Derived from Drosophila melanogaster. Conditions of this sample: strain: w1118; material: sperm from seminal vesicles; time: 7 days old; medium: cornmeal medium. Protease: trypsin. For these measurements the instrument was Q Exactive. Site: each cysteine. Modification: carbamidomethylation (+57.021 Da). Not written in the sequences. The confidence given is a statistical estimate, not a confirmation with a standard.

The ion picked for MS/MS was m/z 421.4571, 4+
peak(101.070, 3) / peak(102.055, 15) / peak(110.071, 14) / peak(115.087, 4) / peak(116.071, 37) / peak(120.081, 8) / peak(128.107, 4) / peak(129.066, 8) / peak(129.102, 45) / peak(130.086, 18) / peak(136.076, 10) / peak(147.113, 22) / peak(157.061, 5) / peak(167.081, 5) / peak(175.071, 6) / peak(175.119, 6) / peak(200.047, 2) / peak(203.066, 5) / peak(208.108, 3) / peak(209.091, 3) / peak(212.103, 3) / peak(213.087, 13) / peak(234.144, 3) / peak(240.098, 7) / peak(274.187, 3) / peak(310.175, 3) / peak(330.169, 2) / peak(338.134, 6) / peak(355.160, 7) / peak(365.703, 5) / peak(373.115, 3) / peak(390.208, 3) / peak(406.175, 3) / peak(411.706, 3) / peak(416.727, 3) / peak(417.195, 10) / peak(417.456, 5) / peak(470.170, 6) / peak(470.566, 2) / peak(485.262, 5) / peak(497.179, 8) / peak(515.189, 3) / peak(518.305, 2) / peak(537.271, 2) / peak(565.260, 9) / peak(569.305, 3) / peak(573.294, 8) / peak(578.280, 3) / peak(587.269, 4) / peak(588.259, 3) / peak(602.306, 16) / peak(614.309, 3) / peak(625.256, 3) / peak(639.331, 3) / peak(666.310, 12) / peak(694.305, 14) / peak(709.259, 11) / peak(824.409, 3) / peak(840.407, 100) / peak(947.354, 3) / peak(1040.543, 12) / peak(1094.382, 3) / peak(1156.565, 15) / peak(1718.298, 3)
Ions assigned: 147.11 [y1 +K]; 234.14 [y2 +S]; 416.73 [y7²⁺]; 485.26 [y8²⁺ +H]; 1040.54 [y9 +A]; 129.10 [y1-H2O]; 130.09 [y1-NH3]; 240.10 [b2-NH3]; 625.26 [b6-H2O]; 101.07 [a1]; 417.20 [precursor-NH3⁴⁺]; 102.06 [Imm-E]; 110.07 [Imm-H]
Peptide candidates:
1) QQEAADAHDRDVLSK	0.90
Elemental formula: C68H111N23O27
Calculated mass: 1681.8020 Da
Protein: AT05261p (CG31652, Q58CJ1)
Protein positions: 806-820
Observed mass: 1681.799 Da
Order not shown by the fragments: Q1-D6, D9-L13